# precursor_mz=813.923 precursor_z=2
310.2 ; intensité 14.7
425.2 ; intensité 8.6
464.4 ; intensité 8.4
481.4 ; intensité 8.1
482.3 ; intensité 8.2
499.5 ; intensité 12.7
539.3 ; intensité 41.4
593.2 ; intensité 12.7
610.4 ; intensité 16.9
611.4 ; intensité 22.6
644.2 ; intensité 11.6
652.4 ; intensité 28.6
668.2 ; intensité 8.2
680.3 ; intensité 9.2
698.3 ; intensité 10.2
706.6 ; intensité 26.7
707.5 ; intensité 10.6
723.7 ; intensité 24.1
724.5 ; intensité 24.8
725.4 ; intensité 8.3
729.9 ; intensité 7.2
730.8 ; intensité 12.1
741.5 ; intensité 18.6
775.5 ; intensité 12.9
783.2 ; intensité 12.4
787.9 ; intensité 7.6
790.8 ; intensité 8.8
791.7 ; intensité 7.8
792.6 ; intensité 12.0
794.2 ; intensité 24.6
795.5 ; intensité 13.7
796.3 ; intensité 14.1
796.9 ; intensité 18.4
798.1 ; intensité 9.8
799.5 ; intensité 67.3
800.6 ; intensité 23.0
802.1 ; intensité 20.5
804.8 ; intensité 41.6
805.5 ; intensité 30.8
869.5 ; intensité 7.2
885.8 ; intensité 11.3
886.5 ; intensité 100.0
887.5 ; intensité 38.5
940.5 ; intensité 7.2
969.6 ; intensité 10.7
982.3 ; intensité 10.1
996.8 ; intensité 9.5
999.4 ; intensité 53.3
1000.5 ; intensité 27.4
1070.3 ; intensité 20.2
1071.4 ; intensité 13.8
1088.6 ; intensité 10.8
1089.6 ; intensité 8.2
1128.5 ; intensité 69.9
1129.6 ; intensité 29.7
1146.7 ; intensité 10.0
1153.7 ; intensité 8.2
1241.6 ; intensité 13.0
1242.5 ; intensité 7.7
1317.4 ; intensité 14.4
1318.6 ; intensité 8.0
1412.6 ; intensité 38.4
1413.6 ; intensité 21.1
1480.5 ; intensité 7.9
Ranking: {"TIGNLEISFINDYK": 0.99}
Modified residues: none
Intensity explained: 61%
Backbone bonds with an ion: 10 of 13
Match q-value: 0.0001
Observed mass: 1625.831 Da
Order not shown by the fragments: T1-I2, G3-N4, Y13-K14
Explained peaks:
310.2	y2
425.2	y3
539.3	y4
652.4	y5
799.5	y6
886.5	y7
999.4	y8
1128.5	y9
1241.6	y10
1412.6	y12
741.5	b7
1088.6	b10
869.5	y7-NH3
481.4	b5-H2O
482.3	b5-NH3
610.4	b6-H2O
611.4	b6-NH3
724.5	b7-NH3
804.8	precursor-H2O(2+)
725.4	b7-NH3 13C
800.6	y6 13C
887.5	y7 13C
1000.5	y8 13C
1089.6	b10 13C
1129.6	y9 13C
1242.5	y10 13C
1413.6	y12 13C

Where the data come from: Species in the dataset: Bathymodiolus thermophilus and Bathymodiolus azoricus. The sample: material: gill tissue. Proteolytic enzyme: trypsin. Fragment masses are of low resolution, good to about 0.5 m/z.